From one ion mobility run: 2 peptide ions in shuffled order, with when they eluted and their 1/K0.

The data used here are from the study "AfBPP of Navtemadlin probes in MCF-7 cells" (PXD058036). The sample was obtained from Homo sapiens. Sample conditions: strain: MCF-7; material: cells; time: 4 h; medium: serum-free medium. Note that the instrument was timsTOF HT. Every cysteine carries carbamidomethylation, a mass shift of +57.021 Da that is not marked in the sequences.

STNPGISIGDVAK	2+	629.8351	9.4	0.909
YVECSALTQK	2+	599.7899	5.8	0.878